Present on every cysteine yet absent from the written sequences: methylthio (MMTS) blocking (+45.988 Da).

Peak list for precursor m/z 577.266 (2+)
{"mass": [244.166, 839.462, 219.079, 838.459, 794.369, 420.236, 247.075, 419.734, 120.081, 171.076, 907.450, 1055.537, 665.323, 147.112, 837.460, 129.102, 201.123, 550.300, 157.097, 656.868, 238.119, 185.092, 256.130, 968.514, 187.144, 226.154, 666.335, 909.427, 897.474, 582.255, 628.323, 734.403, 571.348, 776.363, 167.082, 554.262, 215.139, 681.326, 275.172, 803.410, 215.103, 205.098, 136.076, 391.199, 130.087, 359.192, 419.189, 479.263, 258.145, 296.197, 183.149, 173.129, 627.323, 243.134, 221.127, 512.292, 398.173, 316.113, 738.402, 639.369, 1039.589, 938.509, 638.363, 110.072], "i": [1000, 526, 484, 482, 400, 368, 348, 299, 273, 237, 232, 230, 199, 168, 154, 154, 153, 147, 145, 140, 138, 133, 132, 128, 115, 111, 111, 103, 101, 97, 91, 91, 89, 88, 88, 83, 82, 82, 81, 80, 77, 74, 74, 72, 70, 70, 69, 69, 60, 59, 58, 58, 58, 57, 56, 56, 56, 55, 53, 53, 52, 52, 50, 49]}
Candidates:
1. DMIEDAGFQK, near certain, 99%
Intensity explained: 29%
Cleavages seen: 7 of 9
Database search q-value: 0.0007
Protein match: 2-methoxy-6-polyprenyl-1,4-benzoquinol methylase, mitochondrial (Coq5, Q4G064)
Residues: 299-308
Annotation:
- imm. F, 120.081
- y1-H2O, 129.102
- y1-NH3, 130.087
- y1, 147.112
- a2, 219.079
- b2, 247.075
- y2-NH3, 258.145
- y2, 275.172
- EDA internal, 316.113
- y4, 479.263
- y5, 550.300
- y6, 665.323
- y7-H2O, 776.363
- y7, 794.369
- y8, 907.450

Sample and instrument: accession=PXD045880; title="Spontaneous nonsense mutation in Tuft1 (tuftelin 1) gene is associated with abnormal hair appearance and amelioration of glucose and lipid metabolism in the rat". Sample: Rattus norvegicus. The study asks how a spontaneous nonsense mutation in the Tuft1 gene, found in the BXH6 recombinant inbred rat strain, affects glucose and lipid metabolism. Liver proteomes of four wild-type and four Tuft1 mutant BXH6 rats were compared by label-free DDA proteomics. Experimental condition: strain: BXH6 recombinant inbred; material: liver; genotype: wild type. The proteins were cleaved with trypsin. Acquisition: HCD on Orbitrap Exploris 480.